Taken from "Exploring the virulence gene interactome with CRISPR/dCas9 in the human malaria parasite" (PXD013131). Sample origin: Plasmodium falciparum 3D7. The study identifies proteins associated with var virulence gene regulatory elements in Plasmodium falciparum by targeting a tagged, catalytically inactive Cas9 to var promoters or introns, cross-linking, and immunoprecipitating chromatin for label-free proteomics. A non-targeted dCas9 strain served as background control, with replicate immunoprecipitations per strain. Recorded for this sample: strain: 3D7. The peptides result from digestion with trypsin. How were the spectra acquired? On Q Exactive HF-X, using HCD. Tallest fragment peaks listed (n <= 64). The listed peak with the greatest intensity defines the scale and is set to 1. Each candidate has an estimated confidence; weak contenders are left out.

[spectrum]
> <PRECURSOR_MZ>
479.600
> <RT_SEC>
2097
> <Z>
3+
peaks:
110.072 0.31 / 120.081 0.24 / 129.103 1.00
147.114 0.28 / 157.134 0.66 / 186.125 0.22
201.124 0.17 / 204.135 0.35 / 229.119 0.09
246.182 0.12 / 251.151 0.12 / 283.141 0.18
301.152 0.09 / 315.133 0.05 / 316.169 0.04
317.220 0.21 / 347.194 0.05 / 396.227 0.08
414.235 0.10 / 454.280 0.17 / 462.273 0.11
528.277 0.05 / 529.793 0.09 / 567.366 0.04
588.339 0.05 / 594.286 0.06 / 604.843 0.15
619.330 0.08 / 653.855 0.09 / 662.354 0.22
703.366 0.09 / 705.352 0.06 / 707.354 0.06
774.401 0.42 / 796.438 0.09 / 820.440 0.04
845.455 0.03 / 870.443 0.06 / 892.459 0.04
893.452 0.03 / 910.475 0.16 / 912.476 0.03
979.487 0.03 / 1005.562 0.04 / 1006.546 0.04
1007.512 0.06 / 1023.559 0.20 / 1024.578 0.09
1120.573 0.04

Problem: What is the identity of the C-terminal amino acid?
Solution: Lysine, symbol K.

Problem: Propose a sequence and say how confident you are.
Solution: IDGKLNDNLHLGK (0.99)

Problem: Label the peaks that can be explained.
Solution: y1 147.114, y2 204.135, y3 317.220, y4 454.280, y5 567.366, y7 796.438, y8 910.475, y9 1023.559, y11++ 604.843, y12++ 662.354, b2 229.119, b4 414.235, b8 870.443, b10 1120.573, y1-H2O 129.103, y2-H2O 186.125, y8-H2O 892.459, y8-NH3 893.452, y9-H2O 1005.562, y9-NH3 1006.546, b4-H2O 396.227, a2 201.124, internal LH 251.151, internal DGK 301.152, H immonium 110.072
Likely interfering peptide: AIADQLEAK, 2+, precursor 479.76. Ions: y3 347.194, y5 588.339, y6 703.366, y7 774.401